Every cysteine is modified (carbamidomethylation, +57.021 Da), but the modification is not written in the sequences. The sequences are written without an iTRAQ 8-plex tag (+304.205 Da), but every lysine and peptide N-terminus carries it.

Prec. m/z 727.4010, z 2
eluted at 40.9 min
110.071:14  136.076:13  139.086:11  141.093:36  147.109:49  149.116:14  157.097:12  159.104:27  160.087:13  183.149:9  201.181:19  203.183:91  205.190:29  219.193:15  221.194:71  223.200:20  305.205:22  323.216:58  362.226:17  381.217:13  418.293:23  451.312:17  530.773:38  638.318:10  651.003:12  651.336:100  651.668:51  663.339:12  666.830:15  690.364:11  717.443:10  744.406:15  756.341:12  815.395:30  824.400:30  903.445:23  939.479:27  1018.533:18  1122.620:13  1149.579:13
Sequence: no reliable match
Measured neutral mass: 1452.787 Da

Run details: organism=Penaeus vannamei. Sample details: material: hepatopancreas; treatment: white spot syndrome virus infection; time: 12 h post infection. Protease: trypsin. Tandem mass spectra were obtained on Q Exactive HF.